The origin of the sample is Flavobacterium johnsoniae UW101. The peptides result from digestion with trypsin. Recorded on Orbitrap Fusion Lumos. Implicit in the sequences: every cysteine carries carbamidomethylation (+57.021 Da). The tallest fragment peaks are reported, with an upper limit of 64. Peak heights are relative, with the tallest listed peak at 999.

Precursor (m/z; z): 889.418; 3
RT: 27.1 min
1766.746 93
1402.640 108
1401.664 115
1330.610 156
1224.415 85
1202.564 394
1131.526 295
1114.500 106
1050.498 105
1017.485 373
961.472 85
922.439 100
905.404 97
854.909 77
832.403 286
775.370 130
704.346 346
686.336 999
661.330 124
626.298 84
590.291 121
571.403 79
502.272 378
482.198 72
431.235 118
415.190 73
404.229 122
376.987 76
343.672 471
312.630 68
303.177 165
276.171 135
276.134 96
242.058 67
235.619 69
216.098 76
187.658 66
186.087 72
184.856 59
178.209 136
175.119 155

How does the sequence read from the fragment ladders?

Precursor m/z 889.418, charge 3+, neutral mass 2665.232 Da.

y ions in order from the C-terminus, measured from water plus a proton (19.018):
y1 175.119: +156.101 = R
y2 303.177: +128.058 = Q
y3 431.235: +128.058 = Q
y4 502.272: +71.037 = A
y? 704.346: +202.074 = possibly A + M, or D + S
y? 832.403: +128.057 = Q
y? 1017.485: +185.082 = possibly A + N, or G + Q
y? 1131.526: +114.041 = N
y? 1202.564: +71.038 = A
y? 1330.610: +128.046 = Q
y? 1401.664: +71.054 = A
Subtract the last y ion from the whole peptide (MH+): 1264.58 = a stretch of undetermined residues

From a start of one proton (1.007), the b ions read from the N-terminal end:
b2 276.171: +275.164 = possibly F + K
b3 404.229: +128.058 = Q
b? 590.291: +186.062 = possibly W, or A + D, or E + G
b? 661.330: +71.039 = A
b? 775.370: +114.040 = N
b? 922.439: +147.069 = F
b? 1050.498: +128.059 = Q

b 1050.498 plus y 1401.664 differs from the neutral mass plus two protons by 215.08 = possibly N + T, or Q + S

Partial sequence: [275.164 Da]Q[186.062 Da]ANFQ[215.08 Da]AQAN[185.082 Da]Q[202.074 Da]AQQR.

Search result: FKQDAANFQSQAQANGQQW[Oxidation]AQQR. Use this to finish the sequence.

275.164 = FK (calculated 275.163)
186.062 = DA (calculated 186.064)
215.08 = SQ (calculated 215.091)
185.082 = GQ (calculated 185.080)
202.074 = W[Oxidation] (calculated 202.074)
Its calculated mass is 2665.238 Da, and the precursor gives 2665.232.

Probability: 90%
Peak identities: 1202.564 [y10] | 502.272 [y4] | 1017.485 [y8] | 704.346 [y5] | 1131.526 [y9] | 832.403 [y6] | 303.177 [y2] | 1330.610 [y11] | 175.119 [y1] | 276.171 [b2] | 775.370 [b7] | 661.330 [b6] | 404.229 [b3] | 590.291 [b5] | 431.235 [y3] | 1401.664 [y12] | 1114.500 [y9-NH3] | 1050.498 [b9] | 922.439 [b8] | 276.134 [int(FQ)] | 216.098 [int(QS)] | 415.190 [int(QSQA)] | 186.087 [int(AN)]